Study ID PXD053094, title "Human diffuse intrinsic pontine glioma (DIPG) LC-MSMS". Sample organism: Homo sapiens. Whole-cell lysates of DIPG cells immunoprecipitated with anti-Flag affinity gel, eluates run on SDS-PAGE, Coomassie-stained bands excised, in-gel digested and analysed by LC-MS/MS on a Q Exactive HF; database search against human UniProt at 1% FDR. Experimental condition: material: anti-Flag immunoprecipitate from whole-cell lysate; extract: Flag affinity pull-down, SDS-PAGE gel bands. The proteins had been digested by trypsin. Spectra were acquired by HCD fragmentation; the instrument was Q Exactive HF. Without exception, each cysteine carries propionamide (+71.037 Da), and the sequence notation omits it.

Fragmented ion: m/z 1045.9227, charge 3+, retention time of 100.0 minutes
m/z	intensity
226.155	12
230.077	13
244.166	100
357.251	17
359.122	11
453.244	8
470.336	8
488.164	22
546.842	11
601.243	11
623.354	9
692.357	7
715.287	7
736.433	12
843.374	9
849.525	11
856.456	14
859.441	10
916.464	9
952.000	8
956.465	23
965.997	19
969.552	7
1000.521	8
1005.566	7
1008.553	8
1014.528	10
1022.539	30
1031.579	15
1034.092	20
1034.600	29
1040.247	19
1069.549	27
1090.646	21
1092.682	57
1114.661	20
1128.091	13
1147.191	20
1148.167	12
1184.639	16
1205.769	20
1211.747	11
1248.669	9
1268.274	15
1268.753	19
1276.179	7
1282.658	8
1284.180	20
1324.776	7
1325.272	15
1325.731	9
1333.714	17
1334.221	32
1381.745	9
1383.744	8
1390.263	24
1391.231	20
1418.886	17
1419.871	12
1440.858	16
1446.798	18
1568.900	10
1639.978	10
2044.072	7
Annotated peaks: no ion series assigned
Peptide call: unidentified
Observed mass: 3134.746 Da